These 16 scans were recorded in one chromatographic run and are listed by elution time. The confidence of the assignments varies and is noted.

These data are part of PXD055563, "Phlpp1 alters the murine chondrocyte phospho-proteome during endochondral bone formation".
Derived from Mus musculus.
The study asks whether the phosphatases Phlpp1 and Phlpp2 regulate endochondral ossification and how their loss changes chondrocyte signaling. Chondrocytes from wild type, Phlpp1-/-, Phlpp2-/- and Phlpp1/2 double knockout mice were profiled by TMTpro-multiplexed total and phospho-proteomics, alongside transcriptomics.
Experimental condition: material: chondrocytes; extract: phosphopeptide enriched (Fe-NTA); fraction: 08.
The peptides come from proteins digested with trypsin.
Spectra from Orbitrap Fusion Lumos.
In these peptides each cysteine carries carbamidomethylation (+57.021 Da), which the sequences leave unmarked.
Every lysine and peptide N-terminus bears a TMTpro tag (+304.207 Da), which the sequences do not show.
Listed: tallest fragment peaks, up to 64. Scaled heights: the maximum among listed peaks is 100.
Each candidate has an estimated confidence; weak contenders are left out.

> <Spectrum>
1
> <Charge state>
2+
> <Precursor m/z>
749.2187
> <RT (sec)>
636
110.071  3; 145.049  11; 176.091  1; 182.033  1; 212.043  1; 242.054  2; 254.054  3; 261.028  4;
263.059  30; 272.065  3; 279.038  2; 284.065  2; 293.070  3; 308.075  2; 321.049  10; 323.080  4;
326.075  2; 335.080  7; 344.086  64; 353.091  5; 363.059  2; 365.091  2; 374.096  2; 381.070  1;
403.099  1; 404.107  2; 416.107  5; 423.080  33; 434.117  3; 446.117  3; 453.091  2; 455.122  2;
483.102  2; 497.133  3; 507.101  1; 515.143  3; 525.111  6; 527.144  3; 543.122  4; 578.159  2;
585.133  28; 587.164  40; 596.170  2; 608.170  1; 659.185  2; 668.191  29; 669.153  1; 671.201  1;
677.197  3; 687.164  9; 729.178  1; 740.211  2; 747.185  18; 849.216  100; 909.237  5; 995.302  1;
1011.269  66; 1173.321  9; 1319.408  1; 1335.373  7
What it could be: no confident match
Neutral mass: 1496.423 Da

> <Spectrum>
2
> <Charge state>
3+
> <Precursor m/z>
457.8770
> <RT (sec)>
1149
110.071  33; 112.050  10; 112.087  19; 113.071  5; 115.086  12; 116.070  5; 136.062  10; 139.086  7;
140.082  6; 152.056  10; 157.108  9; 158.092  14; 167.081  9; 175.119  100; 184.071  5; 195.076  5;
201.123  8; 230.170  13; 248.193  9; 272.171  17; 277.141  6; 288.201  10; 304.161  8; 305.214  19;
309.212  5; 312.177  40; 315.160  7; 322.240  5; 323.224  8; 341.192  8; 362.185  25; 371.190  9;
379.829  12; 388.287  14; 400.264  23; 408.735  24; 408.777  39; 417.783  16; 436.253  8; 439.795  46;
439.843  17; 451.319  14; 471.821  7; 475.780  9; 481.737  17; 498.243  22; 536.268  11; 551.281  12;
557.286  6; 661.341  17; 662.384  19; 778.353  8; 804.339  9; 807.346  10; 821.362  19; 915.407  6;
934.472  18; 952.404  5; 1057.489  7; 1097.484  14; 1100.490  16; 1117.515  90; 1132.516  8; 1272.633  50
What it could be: {"MDS[Phospho]RGEHR": "85%", "none of these": "15%"}
Molecular formula: C45[13C]7H88N17[15N]2O20PS
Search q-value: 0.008
Neutral mass: 1370.609 Da
Annotated peaks:
ion	m/z
immonium H	110.07
immonium R-NH3	112.09
y1-H2O	157.11
y1-NH3	158.09
y1	175.12
whole tag	305.21
y2	312.18
y6-H3PO4++	362.19
b1	436.25
b6-H3PO4++	481.74
y4	498.24
b2	551.28

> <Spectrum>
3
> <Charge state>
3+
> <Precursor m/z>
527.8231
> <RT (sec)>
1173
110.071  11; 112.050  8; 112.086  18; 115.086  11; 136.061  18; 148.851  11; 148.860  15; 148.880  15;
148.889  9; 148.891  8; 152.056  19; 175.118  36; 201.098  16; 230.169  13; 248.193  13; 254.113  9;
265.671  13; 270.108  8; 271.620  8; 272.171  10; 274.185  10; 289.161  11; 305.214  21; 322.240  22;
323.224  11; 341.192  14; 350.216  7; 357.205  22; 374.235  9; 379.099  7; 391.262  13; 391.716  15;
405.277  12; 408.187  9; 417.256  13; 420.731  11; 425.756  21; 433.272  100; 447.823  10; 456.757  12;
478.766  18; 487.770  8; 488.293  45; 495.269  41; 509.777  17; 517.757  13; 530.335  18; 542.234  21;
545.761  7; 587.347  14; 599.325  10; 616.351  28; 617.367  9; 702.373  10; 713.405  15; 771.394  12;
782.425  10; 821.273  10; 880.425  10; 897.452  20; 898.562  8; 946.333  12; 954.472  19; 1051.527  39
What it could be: no reliable match
Neutral mass: 1580.447 Da

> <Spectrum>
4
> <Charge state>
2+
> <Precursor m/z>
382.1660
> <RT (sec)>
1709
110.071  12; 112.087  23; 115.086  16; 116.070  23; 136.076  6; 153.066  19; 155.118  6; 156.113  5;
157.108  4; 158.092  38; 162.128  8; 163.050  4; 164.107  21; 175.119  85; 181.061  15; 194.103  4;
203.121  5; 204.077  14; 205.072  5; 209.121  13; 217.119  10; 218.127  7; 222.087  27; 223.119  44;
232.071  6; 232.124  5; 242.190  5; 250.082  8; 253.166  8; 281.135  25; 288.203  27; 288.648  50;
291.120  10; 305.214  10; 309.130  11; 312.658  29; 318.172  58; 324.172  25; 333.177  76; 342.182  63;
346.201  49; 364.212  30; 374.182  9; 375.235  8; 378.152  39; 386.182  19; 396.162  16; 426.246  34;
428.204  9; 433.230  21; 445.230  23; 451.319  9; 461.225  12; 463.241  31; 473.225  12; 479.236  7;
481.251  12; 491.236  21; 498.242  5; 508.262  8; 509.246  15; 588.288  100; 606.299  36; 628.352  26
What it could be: unassigned
Neutral mass: 762.317 Da

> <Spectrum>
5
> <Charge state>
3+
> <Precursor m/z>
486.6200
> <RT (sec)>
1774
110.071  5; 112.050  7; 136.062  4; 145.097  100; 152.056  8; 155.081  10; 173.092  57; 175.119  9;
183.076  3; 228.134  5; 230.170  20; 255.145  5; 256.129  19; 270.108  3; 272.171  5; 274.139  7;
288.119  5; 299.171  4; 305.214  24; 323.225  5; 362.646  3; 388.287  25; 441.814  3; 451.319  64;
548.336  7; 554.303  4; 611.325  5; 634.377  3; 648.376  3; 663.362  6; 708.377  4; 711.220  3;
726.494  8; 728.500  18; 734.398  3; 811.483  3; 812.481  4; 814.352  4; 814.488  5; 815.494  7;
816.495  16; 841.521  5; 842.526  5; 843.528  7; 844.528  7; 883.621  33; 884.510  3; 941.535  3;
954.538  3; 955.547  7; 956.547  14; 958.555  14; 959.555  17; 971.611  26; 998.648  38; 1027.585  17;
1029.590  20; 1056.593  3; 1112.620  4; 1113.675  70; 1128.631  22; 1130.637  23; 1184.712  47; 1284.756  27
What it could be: no peptide assigned
Neutral mass: 1456.838 Da

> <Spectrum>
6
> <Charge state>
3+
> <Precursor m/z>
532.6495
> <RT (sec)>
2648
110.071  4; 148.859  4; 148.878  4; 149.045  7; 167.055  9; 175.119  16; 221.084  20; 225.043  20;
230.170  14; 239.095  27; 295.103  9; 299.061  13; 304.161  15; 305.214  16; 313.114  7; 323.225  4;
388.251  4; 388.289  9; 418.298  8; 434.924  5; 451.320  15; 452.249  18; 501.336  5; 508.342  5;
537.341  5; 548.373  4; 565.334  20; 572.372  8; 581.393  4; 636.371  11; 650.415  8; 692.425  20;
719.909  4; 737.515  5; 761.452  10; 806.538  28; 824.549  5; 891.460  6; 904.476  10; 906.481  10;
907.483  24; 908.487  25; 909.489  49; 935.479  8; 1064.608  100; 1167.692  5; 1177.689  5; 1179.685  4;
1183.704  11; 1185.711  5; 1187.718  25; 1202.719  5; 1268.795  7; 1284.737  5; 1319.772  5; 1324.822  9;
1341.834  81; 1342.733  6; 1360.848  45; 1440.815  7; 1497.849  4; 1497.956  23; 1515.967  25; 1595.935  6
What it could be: unassigned
Neutral mass: 1594.927 Da

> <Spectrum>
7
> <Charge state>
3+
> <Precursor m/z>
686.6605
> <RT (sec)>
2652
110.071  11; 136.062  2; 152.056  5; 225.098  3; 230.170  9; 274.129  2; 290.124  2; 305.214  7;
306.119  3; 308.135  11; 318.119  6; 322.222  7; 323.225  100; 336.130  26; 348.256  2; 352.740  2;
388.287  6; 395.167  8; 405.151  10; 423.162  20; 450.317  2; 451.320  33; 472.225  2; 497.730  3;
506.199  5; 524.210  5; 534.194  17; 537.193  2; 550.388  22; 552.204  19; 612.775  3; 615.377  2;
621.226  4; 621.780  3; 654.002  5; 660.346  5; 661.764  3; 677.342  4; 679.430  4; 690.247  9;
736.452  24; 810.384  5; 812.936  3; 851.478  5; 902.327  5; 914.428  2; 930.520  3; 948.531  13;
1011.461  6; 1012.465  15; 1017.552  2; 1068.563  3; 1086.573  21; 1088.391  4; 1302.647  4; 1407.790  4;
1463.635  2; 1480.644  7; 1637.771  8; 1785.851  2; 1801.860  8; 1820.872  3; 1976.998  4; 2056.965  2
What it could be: {"M[Oxidation]S[Phospho]DS[Phospho]GPWLPGVK": "25%", "none of these": "75%"}
Neutral mass: 2056.960 Da
Annotated peaks:
ion	m/z
whole tag	305.21
y4++	352.74
y1	451.32
y2	550.39
precursor-H3PO4+++	654.00

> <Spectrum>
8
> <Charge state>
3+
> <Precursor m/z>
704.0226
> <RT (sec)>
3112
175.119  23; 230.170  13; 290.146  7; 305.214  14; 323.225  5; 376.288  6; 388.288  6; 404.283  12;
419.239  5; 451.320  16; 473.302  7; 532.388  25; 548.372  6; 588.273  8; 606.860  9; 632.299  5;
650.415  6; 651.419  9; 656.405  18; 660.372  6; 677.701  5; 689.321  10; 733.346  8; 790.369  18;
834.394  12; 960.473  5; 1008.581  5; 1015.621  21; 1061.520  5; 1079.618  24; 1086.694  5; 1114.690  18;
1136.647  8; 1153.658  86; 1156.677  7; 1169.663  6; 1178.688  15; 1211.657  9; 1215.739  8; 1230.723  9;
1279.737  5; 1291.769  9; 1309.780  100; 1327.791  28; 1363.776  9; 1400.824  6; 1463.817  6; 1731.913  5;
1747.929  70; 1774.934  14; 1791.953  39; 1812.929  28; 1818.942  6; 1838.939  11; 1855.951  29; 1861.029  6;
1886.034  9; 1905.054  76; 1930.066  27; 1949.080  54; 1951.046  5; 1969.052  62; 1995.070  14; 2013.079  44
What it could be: {"RVM[Oxidation]TVTAVTTTATS[Phospho]DR": "50%", "RVM[Oxidation]TVTAVTTT[Phospho]ATSDR": "20%", "RVM[Oxidation]TVTAVTTTAT[Phospho]SDR": "15%", "none of these": "15%"}
These differ only in where the modification sits.
Neutral mass: 2109.046 Da
Annotated peaks for the first candidate:
ion	m/z
y1	175.12
y2	290.15
whole tag	305.21
a2	532.39
y6-H3PO4	632.30
y7-H3PO4	733.35
y8-H3PO4	834.39
b6	1008.58
b7-CH4SO	1015.62
b7	1079.62
b8-CH4SO	1114.69
b8	1178.69
b9-CH4SO	1215.74
b9	1279.74
b11-H2O	1463.82

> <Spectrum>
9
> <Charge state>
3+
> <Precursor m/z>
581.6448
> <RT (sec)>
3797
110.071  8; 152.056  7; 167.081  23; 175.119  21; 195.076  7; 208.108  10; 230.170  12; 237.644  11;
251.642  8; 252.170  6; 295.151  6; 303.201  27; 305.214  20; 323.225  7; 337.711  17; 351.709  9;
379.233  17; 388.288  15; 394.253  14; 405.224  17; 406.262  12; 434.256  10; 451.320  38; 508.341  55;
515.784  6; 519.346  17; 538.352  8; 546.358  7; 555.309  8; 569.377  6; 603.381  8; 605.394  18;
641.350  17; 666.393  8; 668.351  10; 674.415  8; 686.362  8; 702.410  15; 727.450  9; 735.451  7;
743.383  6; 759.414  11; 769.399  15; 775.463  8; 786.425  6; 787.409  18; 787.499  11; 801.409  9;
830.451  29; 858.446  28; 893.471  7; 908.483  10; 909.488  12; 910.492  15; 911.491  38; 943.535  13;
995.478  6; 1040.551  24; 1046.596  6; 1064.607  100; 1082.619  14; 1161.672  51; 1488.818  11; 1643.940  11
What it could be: {"IQQLVCET[Phospho]IVR": "70%", "none of these": "30%"}
Neutral mass: 1741.913 Da
Annotated peaks:
ion	m/z
y1	175.12
whole tag	305.21
b2	546.36
b3	674.42
b4	787.50
y7-H3PO4	858.45
b6	1046.60

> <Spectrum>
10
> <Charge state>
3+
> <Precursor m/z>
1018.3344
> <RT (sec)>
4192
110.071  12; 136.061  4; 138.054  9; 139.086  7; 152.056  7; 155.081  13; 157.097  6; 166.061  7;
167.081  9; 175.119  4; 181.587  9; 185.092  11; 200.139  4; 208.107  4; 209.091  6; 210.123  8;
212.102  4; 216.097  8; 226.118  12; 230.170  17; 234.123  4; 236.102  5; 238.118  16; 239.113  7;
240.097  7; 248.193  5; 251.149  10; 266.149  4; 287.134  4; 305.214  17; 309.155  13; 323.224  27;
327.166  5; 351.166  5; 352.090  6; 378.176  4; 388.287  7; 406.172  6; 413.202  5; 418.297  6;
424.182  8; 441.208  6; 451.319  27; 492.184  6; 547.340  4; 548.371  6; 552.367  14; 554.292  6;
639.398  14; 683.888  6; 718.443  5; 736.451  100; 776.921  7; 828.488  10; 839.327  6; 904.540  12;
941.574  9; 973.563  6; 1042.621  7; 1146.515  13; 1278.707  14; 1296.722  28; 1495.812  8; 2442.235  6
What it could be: not identified
Neutral mass: 3051.981 Da

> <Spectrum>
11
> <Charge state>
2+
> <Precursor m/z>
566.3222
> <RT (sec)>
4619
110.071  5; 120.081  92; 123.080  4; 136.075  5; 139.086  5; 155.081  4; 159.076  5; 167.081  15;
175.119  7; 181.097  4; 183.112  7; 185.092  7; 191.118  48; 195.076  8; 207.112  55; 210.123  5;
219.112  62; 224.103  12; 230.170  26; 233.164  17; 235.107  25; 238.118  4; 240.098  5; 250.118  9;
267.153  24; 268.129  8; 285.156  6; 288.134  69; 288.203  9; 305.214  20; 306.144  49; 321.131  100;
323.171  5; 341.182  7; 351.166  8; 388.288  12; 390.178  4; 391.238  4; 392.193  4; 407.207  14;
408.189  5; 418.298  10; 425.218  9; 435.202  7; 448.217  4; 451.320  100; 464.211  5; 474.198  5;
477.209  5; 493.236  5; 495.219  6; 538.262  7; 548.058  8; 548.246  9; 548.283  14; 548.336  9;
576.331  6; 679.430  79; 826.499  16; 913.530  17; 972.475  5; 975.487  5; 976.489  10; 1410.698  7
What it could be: unassigned
Neutral mass: 1130.630 Da

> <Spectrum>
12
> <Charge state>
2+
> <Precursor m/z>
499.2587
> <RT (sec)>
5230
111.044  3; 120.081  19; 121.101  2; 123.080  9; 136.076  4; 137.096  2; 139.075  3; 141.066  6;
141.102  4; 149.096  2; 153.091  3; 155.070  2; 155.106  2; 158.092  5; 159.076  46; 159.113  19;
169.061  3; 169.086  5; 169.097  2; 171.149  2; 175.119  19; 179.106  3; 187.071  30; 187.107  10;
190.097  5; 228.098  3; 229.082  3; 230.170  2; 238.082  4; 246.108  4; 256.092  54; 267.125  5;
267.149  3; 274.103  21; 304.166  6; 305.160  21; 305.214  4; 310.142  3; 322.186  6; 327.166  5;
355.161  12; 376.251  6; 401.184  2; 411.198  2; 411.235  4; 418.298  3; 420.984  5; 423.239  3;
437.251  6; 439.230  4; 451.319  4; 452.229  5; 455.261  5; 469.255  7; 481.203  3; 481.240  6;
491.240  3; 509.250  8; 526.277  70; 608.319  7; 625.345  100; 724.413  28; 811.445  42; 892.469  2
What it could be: unidentified
Neutral mass: 996.503 Da

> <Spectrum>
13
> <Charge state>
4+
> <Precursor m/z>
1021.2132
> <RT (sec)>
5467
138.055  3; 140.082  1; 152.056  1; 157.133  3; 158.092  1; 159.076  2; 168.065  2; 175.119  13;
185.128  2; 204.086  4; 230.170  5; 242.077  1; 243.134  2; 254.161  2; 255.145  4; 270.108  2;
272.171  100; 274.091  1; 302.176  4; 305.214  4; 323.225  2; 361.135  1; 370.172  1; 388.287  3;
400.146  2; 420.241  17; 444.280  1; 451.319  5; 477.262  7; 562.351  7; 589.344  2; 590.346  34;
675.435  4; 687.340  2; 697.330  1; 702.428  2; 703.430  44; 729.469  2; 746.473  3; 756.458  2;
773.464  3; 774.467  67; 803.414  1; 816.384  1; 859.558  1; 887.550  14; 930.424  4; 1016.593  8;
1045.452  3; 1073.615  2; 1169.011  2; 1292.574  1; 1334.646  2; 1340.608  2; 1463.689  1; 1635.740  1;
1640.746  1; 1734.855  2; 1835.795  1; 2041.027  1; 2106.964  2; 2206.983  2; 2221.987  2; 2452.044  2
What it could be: unknown
Neutral mass: 4080.824 Da

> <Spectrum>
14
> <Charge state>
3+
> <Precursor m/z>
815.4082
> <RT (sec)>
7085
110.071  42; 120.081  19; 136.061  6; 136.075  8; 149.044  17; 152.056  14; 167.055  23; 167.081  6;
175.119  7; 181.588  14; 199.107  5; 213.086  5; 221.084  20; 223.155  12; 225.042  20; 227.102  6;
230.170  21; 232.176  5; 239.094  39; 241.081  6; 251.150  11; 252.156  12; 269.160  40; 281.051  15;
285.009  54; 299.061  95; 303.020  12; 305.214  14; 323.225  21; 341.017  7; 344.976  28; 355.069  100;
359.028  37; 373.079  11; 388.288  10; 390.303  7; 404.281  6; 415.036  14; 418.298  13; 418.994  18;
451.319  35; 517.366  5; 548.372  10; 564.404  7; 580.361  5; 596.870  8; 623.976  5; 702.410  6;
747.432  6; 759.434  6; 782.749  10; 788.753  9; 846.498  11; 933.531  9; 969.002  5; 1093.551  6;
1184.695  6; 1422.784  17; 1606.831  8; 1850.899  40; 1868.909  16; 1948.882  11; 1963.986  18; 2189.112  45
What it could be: no confident match
Neutral mass: 2443.203 Da

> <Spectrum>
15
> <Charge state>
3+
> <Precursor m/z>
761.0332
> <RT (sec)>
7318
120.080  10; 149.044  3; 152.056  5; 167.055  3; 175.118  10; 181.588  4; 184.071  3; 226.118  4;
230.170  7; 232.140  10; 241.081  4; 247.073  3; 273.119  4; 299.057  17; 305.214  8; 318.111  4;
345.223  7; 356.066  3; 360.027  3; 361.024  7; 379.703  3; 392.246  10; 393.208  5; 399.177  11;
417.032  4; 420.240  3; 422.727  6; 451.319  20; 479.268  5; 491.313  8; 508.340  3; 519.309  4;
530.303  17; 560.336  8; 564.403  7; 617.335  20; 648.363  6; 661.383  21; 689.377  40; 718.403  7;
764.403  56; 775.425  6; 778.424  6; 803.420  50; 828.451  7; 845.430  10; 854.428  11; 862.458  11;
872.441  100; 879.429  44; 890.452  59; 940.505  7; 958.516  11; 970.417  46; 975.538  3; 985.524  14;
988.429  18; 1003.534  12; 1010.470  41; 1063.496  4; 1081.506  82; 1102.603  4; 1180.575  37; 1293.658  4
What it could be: {"SVS[Phospho]ENSLVAMDFSGQIGR": "99%"}
Molecular formula: C87[13C]7H155N24[15N]2O35PS
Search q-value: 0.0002
Neutral mass: 2280.078 Da
Annotated peaks:
ion	m/z
immonium F	120.08
y1	175.12
y2	232.14
internal MD	247.07
internal SGQ	273.12
whole tag	305.21
internal AMD	318.11
y3	345.22
b1	392.25
b2	491.31
y5	530.30
b3-H3PO4	560.34
y6	617.34
b4-H3PO4	689.38
y7	764.40
b5-H3PO4	803.42
y8	879.43
b6-H3PO4	890.45
b6-H2O	970.42
b6	988.43
b7-H3PO4	1003.53
y9	1010.47
y10-H2O	1063.50
y10	1081.51
b8-H3PO4	1102.60
y11	1180.58
y12	1293.66

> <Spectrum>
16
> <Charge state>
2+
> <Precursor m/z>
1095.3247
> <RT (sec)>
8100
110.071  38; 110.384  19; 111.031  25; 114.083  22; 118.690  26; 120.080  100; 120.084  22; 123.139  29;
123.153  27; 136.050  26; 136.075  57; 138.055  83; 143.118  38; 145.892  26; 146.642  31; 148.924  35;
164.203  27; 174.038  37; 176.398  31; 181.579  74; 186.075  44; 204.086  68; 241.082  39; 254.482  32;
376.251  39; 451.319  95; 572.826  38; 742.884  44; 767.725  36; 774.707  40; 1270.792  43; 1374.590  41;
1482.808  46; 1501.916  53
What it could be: no confident match
Neutral mass: 2188.635 Da